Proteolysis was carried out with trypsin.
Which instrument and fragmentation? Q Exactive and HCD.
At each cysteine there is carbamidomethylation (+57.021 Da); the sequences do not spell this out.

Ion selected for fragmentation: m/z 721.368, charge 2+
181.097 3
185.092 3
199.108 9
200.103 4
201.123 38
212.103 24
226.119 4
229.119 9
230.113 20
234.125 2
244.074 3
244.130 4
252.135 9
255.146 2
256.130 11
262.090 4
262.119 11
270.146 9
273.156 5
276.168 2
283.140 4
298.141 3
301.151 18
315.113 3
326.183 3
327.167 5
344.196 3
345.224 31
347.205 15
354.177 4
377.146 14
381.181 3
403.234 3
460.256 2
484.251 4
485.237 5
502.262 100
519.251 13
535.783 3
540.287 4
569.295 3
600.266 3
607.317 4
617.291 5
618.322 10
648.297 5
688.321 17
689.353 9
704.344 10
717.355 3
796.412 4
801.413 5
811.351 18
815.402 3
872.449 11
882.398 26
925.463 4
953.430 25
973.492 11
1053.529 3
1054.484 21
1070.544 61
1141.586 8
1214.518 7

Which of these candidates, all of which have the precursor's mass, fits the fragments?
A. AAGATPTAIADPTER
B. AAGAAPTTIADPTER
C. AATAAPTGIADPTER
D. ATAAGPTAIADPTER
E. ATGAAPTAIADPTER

Answer: E (ATGAAPTAIADPTER). How many b and y ions does each candidate match? 9 for A, 6 for B, 5 for C, 9 for D and 11 for E.

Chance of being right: 99%
Annotation: 502.262 (y4) | 1070.544 (y10) | 212.103 (b3-H2O) | 230.113 (b3) | 301.151 (b4) | 688.321 (y6) | 973.492 (y9) | 872.449 (y8) | 270.146 (int(APT)) | 252.135 (int(APT-H2O)) | 199.108 (int(PT)) | 1141.586 (y11) | 273.156 (a4) | 485.237 (y4-NH3) | 617.291 (y5) | 801.413 (y7) | 354.177 (b5-H2O) | 200.103 (int(GAA)) | 484.251 (y4-H2O) | 283.140 (b4-H2O) | 1053.529 (y10-NH3) | 181.097 (int(PT-H2O)) | 535.783 (y10^2+) | 569.295 (int(PTAIAD)) | 600.266 (y5-NH3)